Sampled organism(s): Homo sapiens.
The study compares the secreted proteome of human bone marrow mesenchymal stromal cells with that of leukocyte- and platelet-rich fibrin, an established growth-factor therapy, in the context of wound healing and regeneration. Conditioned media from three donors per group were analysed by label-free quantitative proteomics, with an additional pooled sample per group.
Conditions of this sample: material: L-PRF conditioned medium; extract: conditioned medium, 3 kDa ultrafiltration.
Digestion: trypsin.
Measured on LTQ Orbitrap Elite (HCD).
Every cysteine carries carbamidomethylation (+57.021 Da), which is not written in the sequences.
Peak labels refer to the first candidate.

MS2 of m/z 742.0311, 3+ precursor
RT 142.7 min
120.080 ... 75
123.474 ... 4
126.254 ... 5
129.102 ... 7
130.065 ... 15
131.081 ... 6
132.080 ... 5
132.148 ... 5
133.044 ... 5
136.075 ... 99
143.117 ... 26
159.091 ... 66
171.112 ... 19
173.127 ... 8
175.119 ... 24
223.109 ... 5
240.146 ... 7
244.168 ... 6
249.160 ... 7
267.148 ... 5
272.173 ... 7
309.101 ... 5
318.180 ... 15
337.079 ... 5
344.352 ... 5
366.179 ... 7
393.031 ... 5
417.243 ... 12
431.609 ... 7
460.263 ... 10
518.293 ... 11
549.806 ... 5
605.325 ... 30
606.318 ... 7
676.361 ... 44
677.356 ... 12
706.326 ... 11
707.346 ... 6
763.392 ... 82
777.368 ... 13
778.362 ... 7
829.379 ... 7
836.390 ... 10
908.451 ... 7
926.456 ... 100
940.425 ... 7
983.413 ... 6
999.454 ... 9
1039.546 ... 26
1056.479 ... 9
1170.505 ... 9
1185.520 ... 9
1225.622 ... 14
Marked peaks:
175.119 → y1 +R
417.243 → y3 +LE
518.293 → y4 +T
605.325 → y5 +S
676.361 → y6 +A
763.392 → y7 +S
926.456 → y8 +Y
1039.546 → y9 +I
1225.622 → y10 +W
171.112 → b2 +AV
318.180 → b3 +F
707.346 → b7
836.390 → b8 +E
999.454 → b9 +Y
1185.520 → b10 +W
908.451 → y8-H2O
143.117 → a2
366.179 → int FFA
120.080 → immonium F
136.075 → immonium Y
159.091 → immonium W
Best candidate: AVFFAGNEYWIYSASTLER [0.99]
Modifications: none
Molecular formula: C105H146N24O30
Cleavages seen: 13 of 18
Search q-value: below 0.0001
Protein's organism: Homo sapiens
Observed mass: 2223.071 Da
Residues the ladder does not order: A1-V2, F4-N7, L17-E18